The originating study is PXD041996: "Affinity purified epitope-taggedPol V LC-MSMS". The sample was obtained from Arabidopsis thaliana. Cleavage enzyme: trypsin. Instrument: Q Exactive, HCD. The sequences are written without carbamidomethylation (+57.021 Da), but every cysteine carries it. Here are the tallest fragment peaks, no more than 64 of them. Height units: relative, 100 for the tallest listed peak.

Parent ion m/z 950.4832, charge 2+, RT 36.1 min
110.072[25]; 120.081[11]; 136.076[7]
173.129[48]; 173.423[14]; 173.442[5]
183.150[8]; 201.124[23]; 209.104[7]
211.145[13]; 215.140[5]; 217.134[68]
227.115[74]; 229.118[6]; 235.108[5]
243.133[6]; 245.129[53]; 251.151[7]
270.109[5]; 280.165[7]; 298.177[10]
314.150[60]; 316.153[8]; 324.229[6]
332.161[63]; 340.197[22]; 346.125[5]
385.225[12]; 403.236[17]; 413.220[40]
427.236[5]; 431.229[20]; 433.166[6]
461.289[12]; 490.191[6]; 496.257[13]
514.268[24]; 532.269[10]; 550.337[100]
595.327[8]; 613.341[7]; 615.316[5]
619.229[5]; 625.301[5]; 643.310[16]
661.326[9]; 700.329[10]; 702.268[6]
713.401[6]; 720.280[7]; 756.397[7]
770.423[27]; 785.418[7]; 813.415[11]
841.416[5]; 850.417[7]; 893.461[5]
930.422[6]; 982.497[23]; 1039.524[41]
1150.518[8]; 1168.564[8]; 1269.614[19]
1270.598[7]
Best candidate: SLPFSVTEGPDGYPLIHA, very strong
Modified residues: none; Monoisotopic mass: 1898.9414 Da; Bond coverage: 11 of 17; Cleavage: one end was not made by the enzyme; Residues the ladder does not order: S1-L2, F4-V6, P10-D11, P14-L15, H17-A18
Fragment matches:
110.072,H immonium
120.081,F immonium
136.076,Y immonium
173.129,a2
183.150,internal-LP-CO
201.124,b2
209.104,y2-H2O
211.145,internal-LP
217.134,internal-PF-CO
227.115,y2
235.108,internal-FS
245.129,internal-PF
251.151,internal-IH
270.109,internal-GPD
280.165,b3-H2O
298.177,b3
314.150,internal-PFS-H2O
324.229,internal-PLI
332.161,internal-PFS
340.197,y3
427.236,b4-H2O
431.229,internal-PFSV
461.289,internal-PLIH
514.268,b5-H2O
550.337,y5
613.341,b6-H2O
643.310,internal-PDGYPL
713.401,y6
770.423,y7
841.416,y16-H2O(2+)
850.417,y16(2+)
982.497,y9
1039.524,y10
1168.564,y11
1269.614,y12